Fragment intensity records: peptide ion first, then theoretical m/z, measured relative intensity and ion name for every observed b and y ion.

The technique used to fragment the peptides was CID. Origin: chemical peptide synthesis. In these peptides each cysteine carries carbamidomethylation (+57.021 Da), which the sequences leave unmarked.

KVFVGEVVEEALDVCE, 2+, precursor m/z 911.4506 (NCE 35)
m/z:308.091 | RelativeIntensity:459 | id:y2
m/z:375.239 | RelativeIntensity:81 | id:b3
m/z:407.159 | RelativeIntensity:110 | id:y3
m/z:474.307 | RelativeIntensity:89 | id:b4
m/z:494.279 | RelativeIntensity:3 | id:b9^2+
m/z:522.186 | RelativeIntensity:120 | id:y4
m/z:531.329 | RelativeIntensity:22 | id:b5
m/z:594.319 | RelativeIntensity:25 | id:b11^2+
m/z:635.271 | RelativeIntensity:156 | id:y5
m/z:650.861 | RelativeIntensity:23 | id:b12^2+
m/z:660.372 | RelativeIntensity:113 | id:b6
m/z:706.308 | RelativeIntensity:190 | id:y6
m/z:708.374 | RelativeIntensity:152 | id:b13^2+
m/z:757.909 | RelativeIntensity:196 | id:b14^2+
m/z:759.440 | RelativeIntensity:317 | id:b7
m/z:835.350 | RelativeIntensity:153 | id:y7
m/z:837.924 | RelativeIntensity:391 | id:b15^2+
m/z:858.508 | RelativeIntensity:436 | id:b8
m/z:964.393 | RelativeIntensity:250 | id:y8
m/z:987.551 | RelativeIntensity:260 | id:b9
m/z:1063.461 | RelativeIntensity:164 | id:y9
m/z:1116.594 | RelativeIntensity:381 | id:b10
m/z:1162.530 | RelativeIntensity:46 | id:y10
m/z:1187.631 | RelativeIntensity:336 | id:b11
m/z:1291.572 | RelativeIntensity:13 | id:y11
m/z:1300.715 | RelativeIntensity:510 | id:b12
m/z:1348.594 | RelativeIntensity:76 | id:y12
m/z:1415.742 | RelativeIntensity:290 | id:b13
m/z:1447.662 | RelativeIntensity:53 | id:y13
m/z:1514.810 | RelativeIntensity:1000 | id:b14
m/z:1594.730 | RelativeIntensity:64 | id:y14
m/z:1674.841 | RelativeIntensity:4 | id:b15
m/z:1693.799 | RelativeIntensity:3 | id:y15

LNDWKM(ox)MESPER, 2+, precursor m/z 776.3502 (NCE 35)
m/z:228.134 | RelativeIntensity:19 | id:b2
m/z:304.162 | RelativeIntensity:15 | id:y2
m/z:343.161 | RelativeIntensity:175 | id:b3
m/z:401.214 | RelativeIntensity:249 | id:y3
m/z:448.186 | RelativeIntensity:16 | id:y7^2+
m/z:468.209 | RelativeIntensity:20 | id:b7^2+
m/z:488.246 | RelativeIntensity:919 | id:y4
m/z:512.234 | RelativeIntensity:108 | id:y8^2+
m/z:529.241 | RelativeIntensity:185 | id:b4
m/z:576.247 | RelativeIntensity:38 | id:b9^2+
m/z:605.273 | RelativeIntensity:1000 | id:y9^2+
m/z:617.289 | RelativeIntensity:206 | id:y5
m/z:657.336 | RelativeIntensity:104 | id:b5
m/z:662.787 | RelativeIntensity:618 | id:y10^2+
m/z:689.294 | RelativeIntensity:55 | id:b11^2+
m/z:719.808 | RelativeIntensity:207 | id:y11^2+
m/z:748.329 | RelativeIntensity:489 | id:y6
m/z:804.371 | RelativeIntensity:93 | id:b6
m/z:895.365 | RelativeIntensity:674 | id:y7
m/z:935.411 | RelativeIntensity:46 | id:b7
m/z:1023.460 | RelativeIntensity:298 | id:y8
m/z:1064.454 | RelativeIntensity:331 | id:b8
m/z:1151.486 | RelativeIntensity:116 | id:b9
m/z:1209.539 | RelativeIntensity:97 | id:y9
m/z:1248.539 | RelativeIntensity:9 | id:b10
m/z:1324.566 | RelativeIntensity:40 | id:y10
m/z:1377.581 | RelativeIntensity:71 | id:b11
m/z:1438.609 | RelativeIntensity:1 | id:y11

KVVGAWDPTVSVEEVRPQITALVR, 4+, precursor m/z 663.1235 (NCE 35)
m/z:228.152 | RelativeIntensity:6 | id:b5^2+
m/z:228.171 | RelativeIntensity:6 | id:b2
m/z:274.187 | RelativeIntensity:4 | id:y2
m/z:280.182 | RelativeIntensity:6 | id:y5^2+
m/z:321.192 | RelativeIntensity:2 | id:b6^2+
m/z:327.239 | RelativeIntensity:10 | id:b3
m/z:336.724 | RelativeIntensity:1 | id:y6^2+
m/z:351.889 | RelativeIntensity:2 | id:y9^3+
m/z:378.706 | RelativeIntensity:6 | id:b7^2+
m/z:384.261 | RelativeIntensity:6 | id:b4
m/z:387.271 | RelativeIntensity:13 | id:y3
m/z:427.232 | RelativeIntensity:7 | id:b8^2+
m/z:449.279 | RelativeIntensity:37 | id:y8^2+
m/z:455.298 | RelativeIntensity:44 | id:b5
m/z:458.309 | RelativeIntensity:16 | id:y4
m/z:470.940 | RelativeIntensity:16 | id:y12^3+
m/z:503.963 | RelativeIntensity:66 | id:y13^3+
m/z:527.290 | RelativeIntensity:111 | id:b10^2+
m/z:527.330 | RelativeIntensity:111 | id:y9^2+
m/z:559.356 | RelativeIntensity:21 | id:y5
m/z:576.864 | RelativeIntensity:112 | id:y10^2+
m/z:584.981 | RelativeIntensity:47 | id:b16^3+
m/z:599.679 | RelativeIntensity:27 | id:y16^3+
m/z:617.332 | RelativeIntensity:15 | id:b17^3+
m/z:620.340 | RelativeIntensity:70 | id:b12^2+
m/z:632.030 | RelativeIntensity:125 | id:y17^3+
m/z:641.377 | RelativeIntensity:301 | id:b6
m/z:641.385 | RelativeIntensity:301 | id:y11^2+
m/z:660.018 | RelativeIntensity:1 | id:b18^3+
m/z:672.440 | RelativeIntensity:11 | id:y6
m/z:684.862 | RelativeIntensity:78 | id:b13^2+
m/z:697.713 | RelativeIntensity:33 | id:b19^3+
m/z:705.907 | RelativeIntensity:1000 | id:y12^2+
m/z:731.395 | RelativeIntensity:26 | id:b20^3+
m/z:749.383 | RelativeIntensity:119 | id:b14^2+
m/z:755.441 | RelativeIntensity:184 | id:y13^2+
m/z:756.404 | RelativeIntensity:152 | id:b7
m/z:792.769 | RelativeIntensity:18 | id:b22^3+
m/z:798.917 | RelativeIntensity:690 | id:b15^2+
m/z:798.957 | RelativeIntensity:690 | id:y14^2+
m/z:800.499 | RelativeIntensity:287 | id:y7
m/z:825.792 | RelativeIntensity:9 | id:b23^3+
m/z:848.491 | RelativeIntensity:100 | id:y15^2+
m/z:853.457 | RelativeIntensity:7 | id:b8
m/z:876.968 | RelativeIntensity:24 | id:b16^2+
m/z:897.552 | RelativeIntensity:51 | id:y8
m/z:925.494 | RelativeIntensity:18 | id:b17^2+
m/z:947.541 | RelativeIntensity:31 | id:y17^2+
m/z:954.504 | RelativeIntensity:46 | id:b9
m/z:989.523 | RelativeIntensity:4 | id:b18^2+
m/z:1005.055 | RelativeIntensity:7 | id:y18^2+
m/z:1053.573 | RelativeIntensity:44 | id:b10
m/z:1053.653 | RelativeIntensity:44 | id:y9
m/z:1096.589 | RelativeIntensity:3 | id:b20^2+
m/z:1133.613 | RelativeIntensity:1 | id:y20^2+
m/z:1140.605 | RelativeIntensity:18 | id:b11
m/z:1152.721 | RelativeIntensity:3 | id:y10
m/z:1162.124 | RelativeIntensity:3 | id:y21^2+
m/z:1188.650 | RelativeIntensity:1 | id:b22^2+
m/z:1211.658 | RelativeIntensity:1 | id:y22^2+
m/z:1239.673 | RelativeIntensity:6 | id:b12
m/z:1281.764 | RelativeIntensity:1 | id:y11

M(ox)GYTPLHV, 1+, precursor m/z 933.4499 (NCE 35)
m/z:368.127 | RelativeIntensity:57 | id:b3
m/z:368.229 | RelativeIntensity:57 | id:y3
m/z:465.282 | RelativeIntensity:1000 | id:y4
m/z:469.175 | RelativeIntensity:55 | id:b4
m/z:566.228 | RelativeIntensity:186 | id:b5
m/z:566.330 | RelativeIntensity:186 | id:y5
m/z:679.312 | RelativeIntensity:150 | id:b6
m/z:729.393 | RelativeIntensity:94 | id:y6
m/z:786.414 | RelativeIntensity:33 | id:y7
m/z:816.371 | RelativeIntensity:873 | id:b7

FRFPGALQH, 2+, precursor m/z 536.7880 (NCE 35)
m/z:156.077 | RelativeIntensity:160 | id:y1
m/z:263.143 | RelativeIntensity:6 | id:y5^2+
m/z:284.135 | RelativeIntensity:42 | id:y2
m/z:303.163 | RelativeIntensity:5 | id:b5^2+
m/z:304.177 | RelativeIntensity:79 | id:b2
m/z:338.682 | RelativeIntensity:14 | id:b6^2+
m/z:385.203 | RelativeIntensity:13 | id:y7^2+
m/z:395.224 | RelativeIntensity:89 | id:b7^2+
m/z:397.219 | RelativeIntensity:55 | id:y3
m/z:451.245 | RelativeIntensity:119 | id:b3
m/z:459.253 | RelativeIntensity:72 | id:b8^2+
m/z:463.254 | RelativeIntensity:30 | id:y8^2+
m/z:468.257 | RelativeIntensity:45 | id:y4
m/z:525.278 | RelativeIntensity:77 | id:y5
m/z:548.298 | RelativeIntensity:16 | id:b4
m/z:605.319 | RelativeIntensity:41 | id:b5
m/z:622.331 | RelativeIntensity:127 | id:y6
m/z:676.357 | RelativeIntensity:156 | id:b6
m/z:769.399 | RelativeIntensity:88 | id:y7
m/z:789.441 | RelativeIntensity:304 | id:b7
m/z:917.499 | RelativeIntensity:1000 | id:b8
m/z:925.500 | RelativeIntensity:4 | id:y8

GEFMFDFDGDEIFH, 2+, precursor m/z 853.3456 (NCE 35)
m/z:303.145 | RelativeIntensity:58 | id:y2
m/z:334.140 | RelativeIntensity:193 | id:b3
m/z:416.229 | RelativeIntensity:102 | id:y3
m/z:465.180 | RelativeIntensity:131 | id:b4
m/z:545.272 | RelativeIntensity:110 | id:y4
m/z:547.725 | RelativeIntensity:2 | id:y9^2+
m/z:612.249 | RelativeIntensity:238 | id:b5
m/z:621.259 | RelativeIntensity:44 | id:y10^2+
m/z:660.299 | RelativeIntensity:63 | id:y5
m/z:686.779 | RelativeIntensity:124 | id:y11^2+
m/z:717.320 | RelativeIntensity:490 | id:y6
m/z:727.276 | RelativeIntensity:235 | id:b6
m/z:760.314 | RelativeIntensity:715 | id:y12^2+
m/z:824.835 | RelativeIntensity:190 | id:y13^2+
m/z:832.347 | RelativeIntensity:677 | id:y7
m/z:874.344 | RelativeIntensity:220 | id:b7
m/z:979.416 | RelativeIntensity:499 | id:y8
m/z:989.371 | RelativeIntensity:228 | id:b8
m/z:1046.392 | RelativeIntensity:30 | id:b9
m/z:1094.443 | RelativeIntensity:1000 | id:y9
m/z:1161.419 | RelativeIntensity:80 | id:b10
m/z:1241.511 | RelativeIntensity:877 | id:y10
m/z:1290.462 | RelativeIntensity:95 | id:b11
m/z:1372.551 | RelativeIntensity:185 | id:y11
m/z:1403.546 | RelativeIntensity:91 | id:b12
m/z:1519.620 | RelativeIntensity:22 | id:y12
m/z:1550.614 | RelativeIntensity:75 | id:b13

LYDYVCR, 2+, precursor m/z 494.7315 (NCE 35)
m/z:175.119 | RelativeIntensity:17 | id:y1
m/z:277.155 | RelativeIntensity:251 | id:b2
m/z:299.144 | RelativeIntensity:1 | id:y4^2+
m/z:335.150 | RelativeIntensity:72 | id:y2
m/z:356.658 | RelativeIntensity:2 | id:y5^2+
m/z:392.182 | RelativeIntensity:142 | id:b3
m/z:434.218 | RelativeIntensity:135 | id:y3
m/z:438.189 | RelativeIntensity:19 | id:y6^2+
m/z:555.245 | RelativeIntensity:41 | id:b4
m/z:597.281 | RelativeIntensity:166 | id:y4
m/z:654.313 | RelativeIntensity:31 | id:b5
m/z:712.308 | RelativeIntensity:1000 | id:y5
m/z:814.344 | RelativeIntensity:21 | id:b6
m/z:875.372 | RelativeIntensity:56 | id:y6

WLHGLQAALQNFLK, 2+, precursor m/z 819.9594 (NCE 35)
m/z:260.197 | RelativeIntensity:9 | id:y2
m/z:300.171 | RelativeIntensity:4 | id:b2
m/z:407.265 | RelativeIntensity:13 | id:y3
m/z:417.248 | RelativeIntensity:1 | id:y7^2+
m/z:437.230 | RelativeIntensity:80 | id:b3
m/z:439.238 | RelativeIntensity:2 | id:b8^2+
m/z:494.251 | RelativeIntensity:22 | id:b4
m/z:521.308 | RelativeIntensity:37 | id:y4
m/z:573.338 | RelativeIntensity:5 | id:y10^2+
m/z:607.335 | RelativeIntensity:79 | id:b5
m/z:649.367 | RelativeIntensity:46 | id:y5
m/z:670.378 | RelativeIntensity:1000 | id:y12^2+
m/z:690.365 | RelativeIntensity:42 | id:b12^2+
m/z:726.920 | RelativeIntensity:53 | id:y13^2+
m/z:735.394 | RelativeIntensity:74 | id:b6
m/z:746.907 | RelativeIntensity:20 | id:b13^2+
m/z:762.451 | RelativeIntensity:73 | id:y6
m/z:806.431 | RelativeIntensity:52 | id:b7
m/z:833.488 | RelativeIntensity:77 | id:y7
m/z:877.468 | RelativeIntensity:52 | id:b8
m/z:904.525 | RelativeIntensity:128 | id:y8
m/z:990.552 | RelativeIntensity:57 | id:b9
m/z:1032.584 | RelativeIntensity:135 | id:y9
m/z:1118.611 | RelativeIntensity:43 | id:b10
m/z:1145.668 | RelativeIntensity:72 | id:y10
m/z:1202.689 | RelativeIntensity:273 | id:y11
m/z:1232.653 | RelativeIntensity:17 | id:b11
m/z:1339.748 | RelativeIntensity:40 | id:y12
m/z:1379.722 | RelativeIntensity:24 | id:b12
m/z:1452.832 | RelativeIntensity:1 | id:y13
m/z:1492.806 | RelativeIntensity:24 | id:b13

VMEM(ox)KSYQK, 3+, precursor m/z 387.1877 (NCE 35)
m/z:138.089 | RelativeIntensity:3 | id:y2^2+
m/z:147.113 | RelativeIntensity:19 | id:y1
m/z:231.116 | RelativeIntensity:76 | id:b2
m/z:263.137 | RelativeIntensity:15 | id:y4^2+
m/z:275.171 | RelativeIntensity:13 | id:y2
m/z:318.148 | RelativeIntensity:23 | id:b5^2+
m/z:327.184 | RelativeIntensity:29 | id:y5^2+
m/z:360.159 | RelativeIntensity:59 | id:b3
m/z:361.664 | RelativeIntensity:66 | id:b6^2+
m/z:400.702 | RelativeIntensity:96 | id:y6^2+
m/z:438.235 | RelativeIntensity:55 | id:y3
m/z:443.196 | RelativeIntensity:17 | id:b7^2+
m/z:465.223 | RelativeIntensity:514 | id:y7^2+
m/z:507.194 | RelativeIntensity:36 | id:b4
m/z:507.225 | RelativeIntensity:36 | id:b8^2+
m/z:525.267 | RelativeIntensity:33 | id:y4
m/z:530.744 | RelativeIntensity:1000 | id:y8^2+
m/z:635.289 | RelativeIntensity:12 | id:b5
m/z:653.362 | RelativeIntensity:4 | id:y5
m/z:722.321 | RelativeIntensity:2 | id:b6
m/z:800.397 | RelativeIntensity:3 | id:y6
m/z:885.384 | RelativeIntensity:2 | id:b7
m/z:929.440 | RelativeIntensity:2 | id:y7

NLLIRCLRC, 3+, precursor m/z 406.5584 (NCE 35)
m/z:179.048 | RelativeIntensity:6 | id:y1
m/z:228.134 | RelativeIntensity:135 | id:b2
m/z:305.705 | RelativeIntensity:13 | id:b5^2+
m/z:335.150 | RelativeIntensity:13 | id:y2
m/z:341.218 | RelativeIntensity:68 | id:b3
m/z:382.686 | RelativeIntensity:46 | id:y5^2+
m/z:385.721 | RelativeIntensity:19 | id:b6^2+
m/z:439.228 | RelativeIntensity:272 | id:y6^2+
m/z:442.263 | RelativeIntensity:1 | id:b7^2+
m/z:454.302 | RelativeIntensity:15 | id:b4
m/z:495.770 | RelativeIntensity:1000 | id:y7^2+
m/z:520.313 | RelativeIntensity:12 | id:b8^2+
m/z:552.312 | RelativeIntensity:30 | id:y8^2+
m/z:608.264 | RelativeIntensity:7 | id:y4
m/z:610.404 | RelativeIntensity:3 | id:b5

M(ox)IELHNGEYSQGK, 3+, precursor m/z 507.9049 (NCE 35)
m/z:147.113 | RelativeIntensity:3 | id:y1
m/z:204.134 | RelativeIntensity:23 | id:y2
m/z:261.127 | RelativeIntensity:73 | id:b2
m/z:291.648 | RelativeIntensity:37 | id:y5^2+
m/z:320.660 | RelativeIntensity:17 | id:b5^2+
m/z:332.193 | RelativeIntensity:15 | id:y3
m/z:356.169 | RelativeIntensity:8 | id:y6^2+
m/z:377.681 | RelativeIntensity:50 | id:b6^2+
m/z:384.680 | RelativeIntensity:16 | id:y7^2+
m/z:390.169 | RelativeIntensity:85 | id:b3
m/z:406.192 | RelativeIntensity:38 | id:b7^2+
m/z:419.225 | RelativeIntensity:117 | id:y4
m/z:441.701 | RelativeIntensity:61 | id:y8^2+
m/z:470.713 | RelativeIntensity:180 | id:b8^2+
m/z:503.253 | RelativeIntensity:2 | id:b4
m/z:552.245 | RelativeIntensity:29 | id:b9^2+
m/z:566.773 | RelativeIntensity:317 | id:y10^2+
m/z:582.288 | RelativeIntensity:278 | id:y5
m/z:631.294 | RelativeIntensity:1000 | id:y11^2+
m/z:640.312 | RelativeIntensity:36 | id:b5
m/z:659.790 | RelativeIntensity:15 | id:b11^2+
m/z:687.836 | RelativeIntensity:172 | id:y12^2+
m/z:688.301 | RelativeIntensity:172 | id:b12^2+
m/z:711.331 | RelativeIntensity:37 | id:y6
m/z:754.355 | RelativeIntensity:8 | id:b6
m/z:768.352 | RelativeIntensity:73 | id:y7
m/z:811.377 | RelativeIntensity:11 | id:b7
m/z:882.395 | RelativeIntensity:56 | id:y8
m/z:940.419 | RelativeIntensity:20 | id:b8
m/z:1019.454 | RelativeIntensity:3 | id:y9
m/z:1103.483 | RelativeIntensity:1 | id:b9

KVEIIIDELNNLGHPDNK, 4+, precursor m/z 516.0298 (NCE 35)
m/z:147.113 | RelativeIntensity:4 | id:y1
m/z:179.110 | RelativeIntensity:5 | id:b3^2+
m/z:204.103 | RelativeIntensity:3 | id:y5^3+
m/z:223.110 | RelativeIntensity:6 | id:y6^3+
m/z:228.171 | RelativeIntensity:21 | id:b2
m/z:237.121 | RelativeIntensity:8 | id:y4^2+
m/z:261.156 | RelativeIntensity:42 | id:y2
m/z:292.194 | RelativeIntensity:47 | id:b5^2+
m/z:305.651 | RelativeIntensity:12 | id:y5^2+
m/z:334.162 | RelativeIntensity:70 | id:y6^2+
m/z:336.833 | RelativeIntensity:20 | id:y9^3+
m/z:348.736 | RelativeIntensity:162 | id:b6^2+
m/z:357.213 | RelativeIntensity:41 | id:b3
m/z:374.528 | RelativeIntensity:46 | id:y10^3+
m/z:376.183 | RelativeIntensity:17 | id:y3
m/z:390.704 | RelativeIntensity:31 | id:y7^2+
m/z:406.250 | RelativeIntensity:65 | id:b7^2+
m/z:417.542 | RelativeIntensity:56 | id:y11^3+
m/z:447.725 | RelativeIntensity:84 | id:y8^2+
m/z:455.885 | RelativeIntensity:380 | id:y12^3+
m/z:470.297 | RelativeIntensity:273 | id:b4
m/z:470.771 | RelativeIntensity:273 | id:b8^2+
m/z:473.235 | RelativeIntensity:86 | id:y4
m/z:493.579 | RelativeIntensity:222 | id:y13^3+
m/z:504.746 | RelativeIntensity:1000 | id:y9^2+
m/z:527.313 | RelativeIntensity:82 | id:b9^2+
m/z:530.295 | RelativeIntensity:26 | id:b14^3+
m/z:531.274 | RelativeIntensity:62 | id:y14^3+
m/z:561.289 | RelativeIntensity:433 | id:y10^2+
m/z:562.646 | RelativeIntensity:61 | id:b15^3+
m/z:568.969 | RelativeIntensity:38 | id:y15^3+
m/z:583.381 | RelativeIntensity:563 | id:b5
m/z:584.335 | RelativeIntensity:231 | id:b10^2+
m/z:610.294 | RelativeIntensity:38 | id:y5
m/z:611.983 | RelativeIntensity:34 | id:y16^3+
m/z:625.810 | RelativeIntensity:138 | id:y11^2+
m/z:641.356 | RelativeIntensity:36 | id:b11^2+
m/z:645.006 | RelativeIntensity:62 | id:y17^3+
m/z:667.316 | RelativeIntensity:178 | id:y6
m/z:683.323 | RelativeIntensity:488 | id:y12^2+
m/z:696.465 | RelativeIntensity:150 | id:b6
m/z:697.898 | RelativeIntensity:122 | id:b12^2+
m/z:726.409 | RelativeIntensity:19 | id:b13^2+
m/z:739.865 | RelativeIntensity:114 | id:y13^2+
m/z:780.400 | RelativeIntensity:5 | id:y7
m/z:796.407 | RelativeIntensity:9 | id:y14^2+
m/z:811.492 | RelativeIntensity:45 | id:b7
m/z:843.465 | RelativeIntensity:6 | id:b15^2+
m/z:852.949 | RelativeIntensity:7 | id:y15^2+
m/z:894.443 | RelativeIntensity:2 | id:y8
m/z:900.978 | RelativeIntensity:5 | id:b16^2+
m/z:917.471 | RelativeIntensity:29 | id:y16^2+
m/z:940.535 | RelativeIntensity:82 | id:b8
m/z:958.000 | RelativeIntensity:1 | id:b17^2+
m/z:1008.486 | RelativeIntensity:1 | id:y9
m/z:1053.619 | RelativeIntensity:3 | id:b9
m/z:1121.570 | RelativeIntensity:1 | id:y10
m/z:1167.662 | RelativeIntensity:2 | id:b10
m/z:1281.705 | RelativeIntensity:1 | id:b11

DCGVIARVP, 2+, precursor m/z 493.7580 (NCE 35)
m/z:215.139 | RelativeIntensity:81 | id:y2
m/z:276.065 | RelativeIntensity:196 | id:b2
m/z:278.184 | RelativeIntensity:14 | id:y5^2+
m/z:333.086 | RelativeIntensity:106 | id:b3
m/z:356.229 | RelativeIntensity:11 | id:y7^2+
m/z:371.240 | RelativeIntensity:167 | id:y3
m/z:386.692 | RelativeIntensity:150 | id:b7^2+
m/z:432.155 | RelativeIntensity:721 | id:b4
m/z:436.226 | RelativeIntensity:678 | id:b8^2+
m/z:436.245 | RelativeIntensity:678 | id:y8^2+
m/z:442.277 | RelativeIntensity:493 | id:y4
m/z:545.239 | RelativeIntensity:260 | id:b5
m/z:555.361 | RelativeIntensity:1000 | id:y5
m/z:616.276 | RelativeIntensity:130 | id:b6
m/z:654.430 | RelativeIntensity:71 | id:y6
m/z:711.451 | RelativeIntensity:325 | id:y7
m/z:772.377 | RelativeIntensity:141 | id:b7
m/z:871.445 | RelativeIntensity:750 | id:b8
m/z:871.482 | RelativeIntensity:750 | id:y8